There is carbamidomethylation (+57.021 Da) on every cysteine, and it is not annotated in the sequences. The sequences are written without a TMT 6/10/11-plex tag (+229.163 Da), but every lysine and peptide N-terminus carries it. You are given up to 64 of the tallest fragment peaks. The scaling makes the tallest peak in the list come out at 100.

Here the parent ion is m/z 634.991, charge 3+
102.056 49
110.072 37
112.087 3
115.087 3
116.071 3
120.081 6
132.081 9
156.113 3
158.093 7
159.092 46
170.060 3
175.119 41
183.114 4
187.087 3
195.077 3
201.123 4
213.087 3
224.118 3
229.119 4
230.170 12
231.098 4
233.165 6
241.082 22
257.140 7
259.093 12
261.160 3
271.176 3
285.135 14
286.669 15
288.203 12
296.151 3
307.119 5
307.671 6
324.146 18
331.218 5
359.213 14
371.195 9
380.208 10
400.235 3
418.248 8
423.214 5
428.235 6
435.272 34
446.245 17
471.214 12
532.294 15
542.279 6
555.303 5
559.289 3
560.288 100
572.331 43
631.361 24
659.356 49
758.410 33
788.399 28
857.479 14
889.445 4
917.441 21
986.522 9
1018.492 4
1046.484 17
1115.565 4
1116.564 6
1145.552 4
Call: ESNVEEEVWHFLR
Confidence: near certain, 99%
Elemental formula: C83[13C]4H128N21[15N]O26; Calculated monoisotopic mass: 1901.9475 Da; Matched intensity: 92%; Backbone bonds with an ion: 12 of 12; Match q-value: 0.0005; Protein match: Inorganic pyrophosphatase 2, mitochondrial (Ppa2, Q91VM9); Organism: Mus musculus; Order not shown by the fragments: none
Labelled peaks: immonium E (102.056) | immonium H (110.072) | immonium R-NH3 (112.087) | immonium F (120.081) | y1-NH3 (158.093) | immonium W (159.092) | y1 (175.119) | internal VE-CO (201.123) | internal VE (229.119) | cleaved tag (230.170) | internal EE-CO (231.098) | internal FL-CO (233.165) | internal EE-H2O (241.082) | internal HF-CO (257.140) | internal EE (259.093) | internal FL (261.160) | y2-NH3 (271.176) | internal HF (285.135) | y4++ (286.669) | y2 (288.203) | internal WH-CO (296.151) | internal WH (324.146) | a1 (331.218) | b1 (359.213) | y5-NH3++ (371.195) | a2 (418.248) | internal VWH (423.214) | b2-H2O (428.235) | y3 (435.272) | b2 (446.245) | internal WHF (471.214) | a3 (532.294) | b3-H2O (542.279) | y4-NH3 (555.303) | b3 (560.288) | y4 (572.331) | a4 (631.361) | b4 (659.356) | y5 (758.410) | b5 (788.399) | y6 (857.479) | a6 (889.445) | b6 (917.441) | y7 (986.522) | a7 (1018.492) | b7 (1046.484) | y8 (1115.565) | b8 (1145.552)

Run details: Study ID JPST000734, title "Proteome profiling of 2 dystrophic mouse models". Organism of origin: Mus musculus. Conditions of this sample: strain: C57BL/6 background; material: tibialis anterior muscle; health: mixed: healthy and Duchenne muscular dystrophy models; multiplexed genotypes: wild type, mdx, mdx52 (3 mice each); fraction: IEF fraction 47. The proteins had been digested by trypsin. How were the spectra acquired? On Q Exactive, using HCD.